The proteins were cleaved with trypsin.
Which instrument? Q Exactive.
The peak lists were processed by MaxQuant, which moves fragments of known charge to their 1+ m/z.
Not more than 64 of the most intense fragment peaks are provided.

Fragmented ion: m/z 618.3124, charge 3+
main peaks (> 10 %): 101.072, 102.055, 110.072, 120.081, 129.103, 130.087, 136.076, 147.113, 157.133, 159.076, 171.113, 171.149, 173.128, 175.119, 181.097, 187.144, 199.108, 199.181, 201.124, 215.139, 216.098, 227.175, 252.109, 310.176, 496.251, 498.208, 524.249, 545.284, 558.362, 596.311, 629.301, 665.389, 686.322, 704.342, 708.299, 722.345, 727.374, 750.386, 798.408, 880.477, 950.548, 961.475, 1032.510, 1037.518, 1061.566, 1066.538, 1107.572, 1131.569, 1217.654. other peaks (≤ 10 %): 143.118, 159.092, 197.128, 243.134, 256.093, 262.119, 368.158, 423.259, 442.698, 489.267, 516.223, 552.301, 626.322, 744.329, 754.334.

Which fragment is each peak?
102.06 (immonium E), 110.07 (immonium H), 120.08 (immonium F), 129.10 (y1-H2O), 130.09 (y1-NH3), 136.08 (immonium Y), 147.11 (y1), 171.11 (a2), 181.10 (b2-H2O), 199.11 (b2), 201.12 (y2-NH3), 262.12 (int(GFG)), 368.16 (int(FGY)), 489.27 (y5), 626.32 (y6), 704.34 (b7-H2O), 722.35 (b7), 727.37 (y7), 798.41 (y8), 961.48 (y9), 1032.51 (y10), 1037.52 (b10-H2O), 1131.57 (y11)

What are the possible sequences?
PTVGFGYVAYATHEAAAK
ID confidence: 99%
Runners-up: nothing close